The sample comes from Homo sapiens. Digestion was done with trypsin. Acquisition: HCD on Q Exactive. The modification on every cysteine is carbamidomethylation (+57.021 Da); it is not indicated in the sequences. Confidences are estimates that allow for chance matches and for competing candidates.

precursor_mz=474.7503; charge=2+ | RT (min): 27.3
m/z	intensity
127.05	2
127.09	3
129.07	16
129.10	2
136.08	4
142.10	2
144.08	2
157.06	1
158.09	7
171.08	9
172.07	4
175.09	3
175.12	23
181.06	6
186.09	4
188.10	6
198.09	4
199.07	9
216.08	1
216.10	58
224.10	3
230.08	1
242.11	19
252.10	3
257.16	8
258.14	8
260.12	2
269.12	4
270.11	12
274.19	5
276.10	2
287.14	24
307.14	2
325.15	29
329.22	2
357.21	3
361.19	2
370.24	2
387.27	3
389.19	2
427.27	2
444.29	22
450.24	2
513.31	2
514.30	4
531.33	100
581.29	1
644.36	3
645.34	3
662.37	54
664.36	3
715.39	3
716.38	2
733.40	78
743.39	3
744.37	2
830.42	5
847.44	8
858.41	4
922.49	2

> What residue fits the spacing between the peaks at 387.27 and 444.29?
For a gap of 57.02, the match is glycine (G), with residue mass 57.02.

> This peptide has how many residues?
Length: 9 residues.

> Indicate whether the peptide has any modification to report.
Modifications to report: none.

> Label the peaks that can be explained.
mz,ion
175.12,y1 +R
274.19,y2 +V
387.27,y3 +L
444.29,y4 +G
531.33,y5 +S
662.37,y6 +M
733.40,y7 +A
847.44,y8 +N
216.10,b2 +TN
287.14,b3 +A
158.09,y1-NH3
257.16,y2-NH3
370.24,y3-NH3
427.27,y4-NH3
513.31,y5-H2O
514.30,y5-NH3
644.36,y6-H2O
645.34,y6-NH3
715.39,y7-H2O
716.38,y7-NH3
830.42,y8-NH3
198.09,b2-H2O
199.07,b2-NH3
269.12,b3-H2O
270.11,b3-NH3
188.10,a2
186.09,NA internal
258.14,SGL internal
276.10,MSG internal
357.21,SGLV internal
389.19,MSGL internal

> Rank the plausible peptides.
TNAMSGLVR
Confidence: 0.99
Runners-up: nothing close

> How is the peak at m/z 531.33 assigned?
mz=531.33; ion=y5; description=the last 5 residues (SGLVR), charge 1+

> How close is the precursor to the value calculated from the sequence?
m/z (calc) = 474.7502; error = +0.2 ppm.

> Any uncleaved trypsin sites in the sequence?
Zero missed sites.